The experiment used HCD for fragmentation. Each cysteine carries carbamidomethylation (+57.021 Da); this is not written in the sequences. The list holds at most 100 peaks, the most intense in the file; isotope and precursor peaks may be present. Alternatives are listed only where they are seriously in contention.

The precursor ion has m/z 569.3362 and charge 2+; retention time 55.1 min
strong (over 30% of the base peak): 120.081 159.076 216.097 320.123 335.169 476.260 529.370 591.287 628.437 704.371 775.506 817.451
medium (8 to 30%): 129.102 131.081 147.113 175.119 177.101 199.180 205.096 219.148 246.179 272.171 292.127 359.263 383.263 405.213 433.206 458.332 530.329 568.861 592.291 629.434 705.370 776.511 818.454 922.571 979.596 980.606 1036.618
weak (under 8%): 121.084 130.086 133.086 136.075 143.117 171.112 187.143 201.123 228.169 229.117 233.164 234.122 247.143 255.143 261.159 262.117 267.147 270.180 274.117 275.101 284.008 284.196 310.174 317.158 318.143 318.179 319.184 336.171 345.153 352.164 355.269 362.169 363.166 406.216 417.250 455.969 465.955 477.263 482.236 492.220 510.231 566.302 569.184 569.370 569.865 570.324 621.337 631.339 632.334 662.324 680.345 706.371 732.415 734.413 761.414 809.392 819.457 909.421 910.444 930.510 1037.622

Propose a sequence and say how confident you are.
TGGFFVAVLVK (very high)

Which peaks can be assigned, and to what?
F immonium at 120.08 | F immonium M+1 at 121.08 | y1-H2O at 129.10 | y1-NH3 at 130.09 | a2 at 131.08 | int. VA-CO at 143.12 | y1 at 147.11 | b2 at 159.08 | int. VA at 171.11 | int. GF-CO at 177.10 | int. GF at 205.10 | b3 at 216.10 | int. FV-CO at 219.15 | y2-H2O at 228.17 | y2 at 246.18 | int. FV at 247.14 | int. GGF at 262.12 | int. VAV at 270.18 | int. AVL at 284.20 | int. FVA at 318.18 | int. FVA M+1 at 319.18 | a4 at 335.17 | a4 M+1 at 336.17 | b4-H2O at 345.15 | int. GFF at 352.16 | y3 at 359.26 | b4 at 363.17 | int. VAVL at 383.26 | int. FVAV at 417.25 | y4 at 458.33 | a5 at 482.24 | b5-H2O at 492.22 | b5 at 510.23 | y5 at 529.37 | b6-H2O at 591.29 | b6-H2O M+1 at 592.29 | y6 at 628.44 | b7-H2O at 662.32 | b7 at 680.35 | y7 at 775.51 | y7 M+1 at 776.51 | y8 at 922.57 | y9 at 979.60 | y9 M+1 at 980.61 | y10 at 1036.62 | y10 M+1 at 1037.62

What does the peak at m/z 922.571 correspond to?
The peak at m/z 922.571 comes from y8, that is, the last 8 residues (FFVAVLVK), charge 1+.